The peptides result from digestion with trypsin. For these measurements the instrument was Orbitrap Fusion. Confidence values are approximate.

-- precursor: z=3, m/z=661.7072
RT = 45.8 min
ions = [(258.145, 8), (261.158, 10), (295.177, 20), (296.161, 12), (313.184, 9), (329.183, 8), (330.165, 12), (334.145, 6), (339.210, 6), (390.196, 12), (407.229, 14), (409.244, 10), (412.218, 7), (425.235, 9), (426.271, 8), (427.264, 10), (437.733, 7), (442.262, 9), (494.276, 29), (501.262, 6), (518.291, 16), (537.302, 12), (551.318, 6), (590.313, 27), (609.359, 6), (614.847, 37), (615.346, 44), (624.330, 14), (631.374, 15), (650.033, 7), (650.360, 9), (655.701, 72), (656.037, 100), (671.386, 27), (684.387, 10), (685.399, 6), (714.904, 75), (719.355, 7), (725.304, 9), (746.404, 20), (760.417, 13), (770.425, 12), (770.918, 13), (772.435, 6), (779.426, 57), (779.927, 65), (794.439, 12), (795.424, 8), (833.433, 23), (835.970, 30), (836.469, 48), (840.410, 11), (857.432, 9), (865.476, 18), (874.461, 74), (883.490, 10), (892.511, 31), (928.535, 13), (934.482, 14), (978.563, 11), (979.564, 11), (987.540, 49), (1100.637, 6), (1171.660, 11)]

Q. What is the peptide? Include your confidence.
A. QALLESLGALINELKENK (confidence 99%)

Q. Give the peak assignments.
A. y2 at 261.158, y3 at 390.196, y4 at 518.291, y5 at 631.374, y6 at 760.417, y7 at 874.461, y7 2+ at 437.733, y8 at 987.540, y8 2+ at 494.276, y9 at 1100.637, y10 at 1171.660, y11 2+ at 614.847, y12 2+ at 671.386, y13 2+ at 714.904, y14 2+ at 779.426, y15 2+ at 835.970, y16 2+ at 892.511, b3 at 313.184, b4 at 426.271, b9 at 883.490, y4-NH3 at 501.262, y7-NH3 at 857.432, y14-H2O 2+ at 770.425, y14-NH3 2+ at 770.918, b3-H2O at 295.177, b3-NH3 at 296.161, b4-NH3 at 409.244, b5-H2O at 537.302, b6-H2O at 624.330, b8-H2O at 794.439, b8-NH3 at 795.424, b9-H2O at 865.476, b10-H2O at 978.563, prec-H2O 3+ at 655.701, prec-NH3 3+ at 656.037, int. KE at 258.145, int. SLGA at 329.183, int. LES at 330.165, y11 2+ M+1 at 615.346, y14 2+ M+1 at 779.927, y15 2+ M+1 at 836.469, b10-H2O M+1 at 979.564
Looks chimeric with: AFDLIDYVITSGVGGESIK (3+, m/z 662.01): y6 at 590.313, y8 at 746.404, y9 at 833.433, y10 at 934.482